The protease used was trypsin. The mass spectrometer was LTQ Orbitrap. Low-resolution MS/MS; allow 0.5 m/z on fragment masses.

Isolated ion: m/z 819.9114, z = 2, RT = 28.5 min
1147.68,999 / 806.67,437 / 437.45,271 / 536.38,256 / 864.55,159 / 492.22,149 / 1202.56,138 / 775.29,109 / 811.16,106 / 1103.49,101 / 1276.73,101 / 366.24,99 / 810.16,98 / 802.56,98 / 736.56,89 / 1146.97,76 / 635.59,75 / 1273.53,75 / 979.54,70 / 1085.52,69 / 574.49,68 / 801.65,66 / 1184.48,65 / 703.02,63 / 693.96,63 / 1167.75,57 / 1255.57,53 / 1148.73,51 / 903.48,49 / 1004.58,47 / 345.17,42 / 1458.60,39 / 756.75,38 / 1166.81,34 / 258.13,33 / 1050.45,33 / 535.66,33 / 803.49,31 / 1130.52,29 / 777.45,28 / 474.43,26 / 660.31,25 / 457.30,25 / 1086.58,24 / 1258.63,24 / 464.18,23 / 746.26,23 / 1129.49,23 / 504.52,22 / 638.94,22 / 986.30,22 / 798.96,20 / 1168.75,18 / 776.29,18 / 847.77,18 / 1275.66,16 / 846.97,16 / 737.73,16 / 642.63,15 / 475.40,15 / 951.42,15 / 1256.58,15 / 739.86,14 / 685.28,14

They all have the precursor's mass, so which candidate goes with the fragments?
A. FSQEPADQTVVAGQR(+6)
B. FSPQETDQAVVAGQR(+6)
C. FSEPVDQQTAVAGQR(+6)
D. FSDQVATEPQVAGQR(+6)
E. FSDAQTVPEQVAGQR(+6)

A, peptide FSQEPADQTVVAGQR(+6). Count the b and y ions that match: 23 for A, 13 for B, 11 for C, 9 for D and 9 for E.

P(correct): 99%
Fragment ions:
| m/z | ion |
|---|---|
| 1147.68 | y11 |
| 437.45 | y4 |
| 536.38 | y5 |
| 864.55 | y8 |
| 492.22 | b4 |
| 1202.56 | b11 |
| 775.29 | b7 |
| 811.16 | p-H2O^2 |
| 1103.49 | b10 |
| 1276.73 | y12 |
| 366.24 | y3 |
| 736.56 | y7 |
| 1273.53 | b12 |
| 979.54 | y9 |
| 1085.52 | b10-H2O |
| 574.49 | y11^2 |
| 703.02 | y13^2 |
| 1255.57 | b12-H2O |
| 1148.73 | y11 M+1 |
| 903.48 | b8 |
| 1004.58 | b9 |
| 345.17 | b3-H2O |
| 1458.60 | b14 |
| 1050.45 | y10 |
| 660.31 | b6 |
| 1258.63 | y12-H2O |
| 464.18 | a4 |
| 638.94 | y12^2 |
| 776.29 | b7 M+1 |
| 737.73 | y7 M+1 |